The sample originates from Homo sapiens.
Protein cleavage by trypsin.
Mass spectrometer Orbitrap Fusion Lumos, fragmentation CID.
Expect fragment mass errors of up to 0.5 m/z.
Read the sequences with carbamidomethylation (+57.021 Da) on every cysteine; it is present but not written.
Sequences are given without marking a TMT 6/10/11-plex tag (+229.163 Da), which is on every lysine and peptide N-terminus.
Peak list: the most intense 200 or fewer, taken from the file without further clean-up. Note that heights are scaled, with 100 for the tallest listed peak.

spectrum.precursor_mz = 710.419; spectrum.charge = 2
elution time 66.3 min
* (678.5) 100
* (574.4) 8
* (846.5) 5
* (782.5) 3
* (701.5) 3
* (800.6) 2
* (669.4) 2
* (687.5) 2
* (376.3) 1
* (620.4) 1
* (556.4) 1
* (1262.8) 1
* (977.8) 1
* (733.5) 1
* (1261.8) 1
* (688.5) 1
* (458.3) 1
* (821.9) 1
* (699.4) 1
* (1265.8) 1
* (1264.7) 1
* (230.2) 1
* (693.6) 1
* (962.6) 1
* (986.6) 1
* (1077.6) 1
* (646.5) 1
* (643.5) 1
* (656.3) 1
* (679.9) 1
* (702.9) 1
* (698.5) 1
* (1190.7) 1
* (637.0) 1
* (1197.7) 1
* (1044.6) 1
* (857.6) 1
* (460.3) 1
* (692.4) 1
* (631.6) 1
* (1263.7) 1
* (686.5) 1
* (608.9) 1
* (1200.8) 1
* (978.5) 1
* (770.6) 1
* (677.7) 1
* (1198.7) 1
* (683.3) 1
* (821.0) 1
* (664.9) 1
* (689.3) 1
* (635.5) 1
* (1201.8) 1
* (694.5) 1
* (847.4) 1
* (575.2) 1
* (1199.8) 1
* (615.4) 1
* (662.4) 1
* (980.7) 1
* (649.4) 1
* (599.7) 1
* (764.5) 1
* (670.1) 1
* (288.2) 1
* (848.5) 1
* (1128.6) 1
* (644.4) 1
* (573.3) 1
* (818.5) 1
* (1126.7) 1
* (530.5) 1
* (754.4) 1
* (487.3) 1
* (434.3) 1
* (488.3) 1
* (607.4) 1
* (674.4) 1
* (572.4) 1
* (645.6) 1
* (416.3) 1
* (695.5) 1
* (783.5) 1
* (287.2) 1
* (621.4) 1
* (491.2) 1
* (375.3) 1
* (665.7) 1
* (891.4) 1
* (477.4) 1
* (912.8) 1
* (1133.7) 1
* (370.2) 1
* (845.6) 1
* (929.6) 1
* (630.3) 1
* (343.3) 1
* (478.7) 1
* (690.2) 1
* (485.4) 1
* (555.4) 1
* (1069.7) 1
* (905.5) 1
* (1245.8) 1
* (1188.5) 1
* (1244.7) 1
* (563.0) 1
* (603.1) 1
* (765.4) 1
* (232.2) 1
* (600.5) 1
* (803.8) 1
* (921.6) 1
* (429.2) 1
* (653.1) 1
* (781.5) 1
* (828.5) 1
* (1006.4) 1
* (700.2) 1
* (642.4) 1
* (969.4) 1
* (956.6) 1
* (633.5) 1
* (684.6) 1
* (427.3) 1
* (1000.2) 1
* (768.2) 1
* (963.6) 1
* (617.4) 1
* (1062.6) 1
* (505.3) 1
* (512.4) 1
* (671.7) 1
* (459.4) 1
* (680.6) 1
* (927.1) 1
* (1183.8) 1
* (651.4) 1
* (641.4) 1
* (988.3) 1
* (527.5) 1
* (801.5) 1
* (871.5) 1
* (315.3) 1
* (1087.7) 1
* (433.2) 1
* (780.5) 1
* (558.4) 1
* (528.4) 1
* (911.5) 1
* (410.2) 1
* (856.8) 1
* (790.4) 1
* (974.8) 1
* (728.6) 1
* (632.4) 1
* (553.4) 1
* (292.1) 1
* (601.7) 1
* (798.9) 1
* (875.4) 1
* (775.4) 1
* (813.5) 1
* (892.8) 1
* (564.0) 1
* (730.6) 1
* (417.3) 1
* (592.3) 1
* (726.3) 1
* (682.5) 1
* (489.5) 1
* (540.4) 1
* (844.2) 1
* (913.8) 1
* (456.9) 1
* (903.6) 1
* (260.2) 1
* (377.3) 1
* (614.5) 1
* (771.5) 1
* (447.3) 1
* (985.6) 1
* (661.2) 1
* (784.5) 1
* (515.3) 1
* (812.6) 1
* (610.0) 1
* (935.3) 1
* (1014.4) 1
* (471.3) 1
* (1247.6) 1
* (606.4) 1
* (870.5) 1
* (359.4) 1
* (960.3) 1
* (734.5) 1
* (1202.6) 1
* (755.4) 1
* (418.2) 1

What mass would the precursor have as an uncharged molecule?
Using (m/z − 1.00728) × 2, the mass is 1418.823 Da.

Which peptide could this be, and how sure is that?
- GM[+15.9949]GELLPTK [0.99]

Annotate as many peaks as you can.
mz,ion
574.4,y3+
701.5,precursor-H2O++
782.5,y5-H2O+
783.5,y5-H2O+ 13C
846.5,b6+
847.4,b6+ 13C

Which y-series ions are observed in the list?
y3.

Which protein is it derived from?
Pumilio homolog 2 (PUM2, Q8TB72), residues 14 to 22.

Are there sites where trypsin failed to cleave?
No.

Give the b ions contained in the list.
b6.